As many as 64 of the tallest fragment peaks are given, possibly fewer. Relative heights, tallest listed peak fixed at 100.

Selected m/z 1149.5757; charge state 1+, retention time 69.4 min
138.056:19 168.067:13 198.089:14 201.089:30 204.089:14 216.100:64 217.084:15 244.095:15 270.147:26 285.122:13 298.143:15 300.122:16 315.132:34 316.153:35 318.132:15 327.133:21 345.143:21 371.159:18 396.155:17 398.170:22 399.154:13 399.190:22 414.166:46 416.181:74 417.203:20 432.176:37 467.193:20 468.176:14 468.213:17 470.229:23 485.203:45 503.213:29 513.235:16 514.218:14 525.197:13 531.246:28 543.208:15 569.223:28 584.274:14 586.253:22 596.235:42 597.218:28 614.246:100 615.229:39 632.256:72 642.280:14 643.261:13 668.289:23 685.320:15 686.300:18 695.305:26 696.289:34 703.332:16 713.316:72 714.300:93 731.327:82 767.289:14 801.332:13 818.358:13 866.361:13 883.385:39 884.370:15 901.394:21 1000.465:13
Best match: AENTSEVSTVL [99%]
Modifications: none | Calculated monoisotopic mass: 1148.5561 Da | Mass error: +10.7 ppm | From protein: Serine/threonine-protein kinase N1 (PKN1, Q16512) | Location: 385-395 | Precursor neutral mass: 1148.568 Da | Residues the ladder does not order: A1-E2, T9-L11
Identified fragments:
198.089  internal NT-H2O
201.089  b2
216.100  internal NT
217.084  internal SE
244.095  internal EN
298.143  internal SEV-H2O
300.122  internal TSE-H2O
315.132  b3
316.153  internal SEV
318.132  internal TSE
327.133  internal ENT-H2O
345.143  internal ENT
416.181  b4
417.203  internal TSEV
432.176  internal ENTS
485.203  b5-H2O
503.213  b5
614.246  b6-H2O
615.229  b6-NH3
632.256  b6
703.332  a7
713.316  b7-H2O
714.300  b7-NH3
731.327  b7
801.332  b8-NH3
818.358  b8
901.394  b9-H2O
1000.465  b10-H2O

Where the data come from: The sample comes from Homo sapiens. Sample details: strain: HAP1; material: cultured cells; extract: HLA class I immunopeptides (W6/32 immunoprecipitation). No protease was added before measurement. Data were collected with HCD fragmentation on Q Exactive HF.